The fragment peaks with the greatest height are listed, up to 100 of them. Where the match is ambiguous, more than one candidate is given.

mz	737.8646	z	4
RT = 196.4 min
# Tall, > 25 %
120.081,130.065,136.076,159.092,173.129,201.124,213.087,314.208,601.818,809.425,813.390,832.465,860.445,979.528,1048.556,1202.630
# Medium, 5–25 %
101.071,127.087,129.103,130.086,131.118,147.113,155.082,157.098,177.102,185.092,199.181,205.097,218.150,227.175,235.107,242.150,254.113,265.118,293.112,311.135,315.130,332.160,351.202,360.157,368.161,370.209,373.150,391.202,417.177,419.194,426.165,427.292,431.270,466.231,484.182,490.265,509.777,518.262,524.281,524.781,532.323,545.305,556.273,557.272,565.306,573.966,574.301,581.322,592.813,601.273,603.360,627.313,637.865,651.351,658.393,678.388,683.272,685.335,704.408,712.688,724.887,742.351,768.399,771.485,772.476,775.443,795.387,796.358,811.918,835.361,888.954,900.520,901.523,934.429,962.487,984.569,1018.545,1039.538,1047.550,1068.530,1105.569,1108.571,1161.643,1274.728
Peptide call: LQQADWAPDFGPSSFVPSWGATATGARK (firm)
Molecular formula: C134H194N36O40 | Precursor mass error: +1.4 ppm | From protein: Formimidoyltransferase-cyclodeaminase (FTCD, O95954) | Organism: Homo sapiens
Matched peaks: 1202.630 -> y12, 120.081 -> Imm-F, 601.818 -> y12 2+, 213.087 -> PD internal, 159.092 -> Imm-W, 832.465 -> y9, 860.445 -> y17 2+, 813.390 -> b7, 242.150 -> b2, 574.301 -> y17 3+ isotope, 185.092 -> PS internal, 704.408 -> y7, 147.113 -> y1, 888.954 -> y18 2+, 651.351 -> y13 2+, 518.262 -> PSSFV internal, 712.688 -> y21 3+, 532.323 -> y5, 603.360 -> y6, 573.966 -> y17 3+, 742.351 -> b6, 768.399 -> y15 2+, 177.102 -> FG-CO internal, 811.918 -> y16 2+, 1068.530 -> y21 2+, 129.103 -> y1-H2O, 431.270 -> y4, 962.487 -> y19 2+, 101.071 -> Imm-Q, 315.130 -> QAD internal, 724.887 -> y14 2+, 419.194 -> PSSF internal, 360.157 -> PDF internal, 417.177 -> PDFG internal, 592.813 -> y12-H2O 2+, 556.273 -> b5, 157.098 -> PS-CO internal, 370.209 -> b3, 373.150 -> ADW internal, 775.443 -> y8, 1105.569 -> y11, 1018.545 -> y10, 509.777 -> y10 2+, 235.107 -> SF internal, 205.097 -> FG internal, 155.082 -> GP internal, 796.358 -> b7-NH3, 795.387 -> b7-H2O, 127.087 -> GP-CO internal, 130.086 -> y1-NH3

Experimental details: Derived from Homo sapiens. Sample details: method: Q Exactive, LC-MS/MS. The digesting enzyme was trypsin. MS2 fragmentation method: HCD.